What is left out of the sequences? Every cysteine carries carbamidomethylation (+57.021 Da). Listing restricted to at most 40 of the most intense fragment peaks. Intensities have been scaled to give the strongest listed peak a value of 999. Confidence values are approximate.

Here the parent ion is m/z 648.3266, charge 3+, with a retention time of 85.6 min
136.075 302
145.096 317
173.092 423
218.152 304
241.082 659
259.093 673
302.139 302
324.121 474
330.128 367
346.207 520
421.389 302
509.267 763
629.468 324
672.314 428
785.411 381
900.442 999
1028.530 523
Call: EETAEEILKDLYYGAAK (near certain, 99%)
Mods: none
Formula: C87H135N19O31
Calculated mass: 1941.9571 Da
Precursor mass error: +0.4 ppm
Intensity explained: 77%
Bond coverage: 8 of 16
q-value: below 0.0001
Protein's organism: Streptococcus pneumoniae
Observed mass: 1941.958 Da
Matched peaks: {"218.152": "y2", "145.096": "y3++", "346.207": "y4", "509.267": "y5", "785.411": "y7", "900.442": "y8", "1028.530": "y9", "259.093": "b2", "241.082": "b2-H2O", "173.092": "int TA", "330.128": "int AEE", "136.075": "immonium Y"}

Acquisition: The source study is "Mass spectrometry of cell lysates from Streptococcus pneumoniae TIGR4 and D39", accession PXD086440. Species in the dataset: Streptococcus pneumoniae TIGR4 and Streptococcus pneumoniae D39. Conditions of this sample: strain: D39; genotype: wild type; material: cell lysate; extract: size-exclusion fractions 4-5, >10 kDa, SDS-PAGE band. Protease: trypsin. The experiment used Q Exactive HF as its mass spectrometer.